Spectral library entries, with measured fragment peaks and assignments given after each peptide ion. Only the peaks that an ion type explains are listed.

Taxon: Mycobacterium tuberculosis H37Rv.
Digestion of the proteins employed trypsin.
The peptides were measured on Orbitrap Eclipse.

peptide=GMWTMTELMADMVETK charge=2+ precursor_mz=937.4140
BEGIN PEAKS
mz: 129.102 int: 7.57 id: y1-H2O
mz: 130.087 int: 4.34 id: y1-NH3
mz: 147.113 int: 5.69 id: y1
mz: 159.092 int: 100.00 id: imm(W)
mz: 161.074 int: 7.79 id: a2
mz: 189.069 int: 5.98 id: b2
mz: 203.103 int: 2.88 id: int(TE-CO)
mz: 205.101 int: 4.22 id: int(TM-CO)
mz: 213.088 int: 3.72 id: int(TE-H2O)
mz: 215.086 int: 3.55 id: int(TM-H2O)
mz: 229.119 int: 3.02 id: int(VE)
mz: 230.151 int: 4.02 id: y2-H2O
mz: 231.098 int: 5.23 id: int(TE)
mz: 233.096 int: 5.77 id: int(TM)
mz: 247.075 int: 3.52 id: int(DM)
mz: 248.161 int: 22.11 id: y2
mz: 260.141 int: 8.47 id: int(WT-CO)
mz: 270.125 int: 10.47 id: int(WT-H2O)
mz: 288.135 int: 12.87 id: int(WT)
mz: 318.115 int: 15.94 id: int(MAD)
mz: 344.184 int: 9.24 id: int(TEL)
mz: 346.145 int: 4.07 id: int(DMV)
mz: 359.194 int: 26.15 id: y3-H2O
mz: 375.150 int: 12.05 id: b3
mz: 377.205 int: 16.69 id: y3
mz: 417.184 int: 8.38 id: int(ADMV)
mz: 419.175 int: 3.53 id: int(MWT)
mz: 449.154 int: 4.12 id: int(MADM)
mz: 458.189 int: 13.23 id: b4-H2O
mz: 476.200 int: 14.62 id: b4
mz: 476.275 int: 16.14 id: y4
mz: 520.229 int: 3.39 id: int(WTMT)
mz: 607.317 int: 21.39 id: y5
mz: 690.276 int: 3.23 id: b6-H2O
mz: 722.346 int: 15.92 id: y6
mz: 793.381 int: 29.13 id: y7
mz: 906.410 int: 3.04 id: y8-H2O
mz: 924.425 int: 27.59 id: y8
mz: 1037.509 int: 23.79 id: y9
mz: 1148.547 int: 3.02 id: y10-H2O
mz: 1166.553 int: 12.18 id: y10
mz: 1249.590 int: 3.32 id: y11-H2O
mz: 1267.602 int: 24.82 id: y11
mz: 1398.639 int: 10.85 id: y12
mz: 1499.691 int: 4.67 id: y13
END PEAKS
Confidence: confident

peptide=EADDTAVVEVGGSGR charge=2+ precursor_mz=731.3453
BEGIN PEAKS
mz: 173.093 int: 12.07 id: a2
mz: 175.118 int: 9.97 id: y1
mz: 183.076 int: 5.54 id: b2-H2O
mz: 201.087 int: 5.23 id: b2
mz: 217.082 int: 5.66 id: int(DT)
mz: 232.139 int: 4.85 id: y2
mz: 298.104 int: 10.52 id: b3-H2O
mz: 332.111 int: 7.10 id: int(DDT)
mz: 403.145 int: 11.64 id: a4
mz: 413.130 int: 6.93 id: b4-H2O
mz: 431.145 int: 5.86 id: b4
mz: 433.217 int: 39.05 id: y5
mz: 514.180 int: 20.39 id: b5-H2O
mz: 532.285 int: 35.43 id: y6
mz: 585.217 int: 17.51 id: b6-H2O
mz: 603.227 int: 14.36 id: b6
mz: 661.327 int: 56.06 id: y7
mz: 760.398 int: 100.00 id: y8
mz: 859.462 int: 80.75 id: y9
mz: 930.499 int: 45.11 id: y10
mz: 1031.552 int: 17.08 id: y11
mz: 1146.576 int: 13.73 id: y12
mz: 1261.607 int: 13.69 id: y13
END PEAKS
Confidence: confident